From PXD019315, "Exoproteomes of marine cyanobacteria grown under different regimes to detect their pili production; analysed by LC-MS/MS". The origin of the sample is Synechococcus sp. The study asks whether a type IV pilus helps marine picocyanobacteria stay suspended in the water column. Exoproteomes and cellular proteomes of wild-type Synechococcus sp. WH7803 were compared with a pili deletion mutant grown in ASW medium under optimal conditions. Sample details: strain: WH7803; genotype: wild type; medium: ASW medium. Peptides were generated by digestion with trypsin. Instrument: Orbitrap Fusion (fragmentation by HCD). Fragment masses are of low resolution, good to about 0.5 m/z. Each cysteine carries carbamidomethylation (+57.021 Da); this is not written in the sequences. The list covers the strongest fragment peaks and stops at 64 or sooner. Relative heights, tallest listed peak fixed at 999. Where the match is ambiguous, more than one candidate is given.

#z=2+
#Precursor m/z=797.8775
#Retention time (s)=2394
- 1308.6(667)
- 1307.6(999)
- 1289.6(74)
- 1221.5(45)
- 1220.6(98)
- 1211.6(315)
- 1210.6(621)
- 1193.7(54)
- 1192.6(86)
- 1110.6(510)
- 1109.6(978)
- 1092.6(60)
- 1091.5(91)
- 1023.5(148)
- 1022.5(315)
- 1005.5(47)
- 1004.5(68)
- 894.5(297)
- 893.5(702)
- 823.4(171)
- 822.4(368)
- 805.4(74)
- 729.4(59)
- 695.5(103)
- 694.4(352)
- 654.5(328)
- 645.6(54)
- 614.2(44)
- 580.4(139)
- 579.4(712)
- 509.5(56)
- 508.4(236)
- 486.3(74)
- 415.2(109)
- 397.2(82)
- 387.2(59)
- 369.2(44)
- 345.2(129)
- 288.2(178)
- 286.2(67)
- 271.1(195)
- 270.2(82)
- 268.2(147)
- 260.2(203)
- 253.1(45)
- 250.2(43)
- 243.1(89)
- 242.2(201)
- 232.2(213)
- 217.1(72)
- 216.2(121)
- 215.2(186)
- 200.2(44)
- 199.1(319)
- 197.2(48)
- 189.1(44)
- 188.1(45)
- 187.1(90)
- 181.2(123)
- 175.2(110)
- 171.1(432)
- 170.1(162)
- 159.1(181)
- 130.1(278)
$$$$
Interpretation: WTPTSEAQDAYIGR
Est. probability: 0.99
Molecular formula: C70H103N19O24
Theoretical neutral mass: 1593.7423 Da
Bonds covered: 12 of 13
Peak identities: 175.2 (y1), 215.2 (y2-NH3), 232.2 (y2), 260.2 (a2), 270.2 (b2-H2O), 271.1 (b2-NH3), 288.2 (b2), 345.2 (y3), 486.3 (b4), 508.4 (y4), 509.5 (y4 isotope), 579.4 (y5), 580.4 (y5 isotope), 654.5 (y12++), 694.4 (y6), 695.5 (y6 isotope), 805.4 (y7-NH3), 822.4 (y7), 823.4 (y7 isotope), 893.5 (y8), 894.5 (y8 isotope), 1004.5 (y9-H2O), 1022.5 (y9), 1023.5 (y9 isotope), 1091.5 (y10-H2O), 1109.6 (y10), 1110.6 (y10 isotope), 1192.6 (y11-H2O), 1210.6 (y11), 1211.6 (y11 isotope), 1289.6 (y12-H2O), 1307.6 (y12), 1308.6 (y12 isotope)